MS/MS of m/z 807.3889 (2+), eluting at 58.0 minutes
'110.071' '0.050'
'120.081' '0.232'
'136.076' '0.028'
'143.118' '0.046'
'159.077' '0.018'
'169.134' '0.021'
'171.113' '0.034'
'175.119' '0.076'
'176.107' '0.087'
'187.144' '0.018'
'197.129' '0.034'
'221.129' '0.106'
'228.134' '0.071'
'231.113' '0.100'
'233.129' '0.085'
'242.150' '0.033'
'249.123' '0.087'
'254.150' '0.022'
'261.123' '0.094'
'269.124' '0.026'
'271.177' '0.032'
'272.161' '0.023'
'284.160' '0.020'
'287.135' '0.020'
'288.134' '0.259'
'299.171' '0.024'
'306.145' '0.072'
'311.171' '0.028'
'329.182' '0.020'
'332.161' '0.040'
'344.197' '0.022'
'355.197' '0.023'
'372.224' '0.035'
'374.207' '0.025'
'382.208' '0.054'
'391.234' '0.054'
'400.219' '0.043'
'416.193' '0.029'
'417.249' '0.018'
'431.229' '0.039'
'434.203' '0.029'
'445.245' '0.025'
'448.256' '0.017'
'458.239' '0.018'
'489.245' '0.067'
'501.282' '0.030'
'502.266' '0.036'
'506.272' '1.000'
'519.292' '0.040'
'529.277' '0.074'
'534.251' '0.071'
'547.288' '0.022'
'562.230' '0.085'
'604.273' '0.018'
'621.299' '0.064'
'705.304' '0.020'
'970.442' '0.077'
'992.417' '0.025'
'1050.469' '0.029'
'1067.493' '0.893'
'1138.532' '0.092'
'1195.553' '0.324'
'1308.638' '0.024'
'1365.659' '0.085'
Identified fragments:
mz,ion
120.081,immonium F
136.076,immonium Y
143.118,internal GL-CO
159.077,internal TG
171.113,internal GL
175.119,y1+
221.129,a2+
228.134,internal GLG
231.113,b2-H2O+
233.129,internal PY-CO
242.150,internal LGA
249.123,b2+
254.150,internal TGL-H2O
261.123,internal PY
272.161,internal TGL
288.134,b3-H2O+
299.171,internal GLGA
306.145,b3+
329.182,internal TGLG
332.161,internal APY
458.239,b5-H2O+
489.245,y4-NH3+
506.272,y4+
519.292,a6+
529.277,b6-H2O+
534.251,y8++
547.288,b6+
562.230,internal PYWD
604.273,y5-NH3+
621.299,y5+
970.442,y7+
1050.469,y8-NH3+
1067.493,y8+
1138.532,y9+
1195.553,y10+
1308.638,y11+
1365.659,y12+
ID: FTGLGAPYWDPYAR
Confidence: near certain
Modified residues: none
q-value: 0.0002
Neutral mass: 1612.763 Da
Cleavage: one end was not made by the enzyme

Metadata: Proteolysis: trypsin. The data were collected using HCD fragmentation.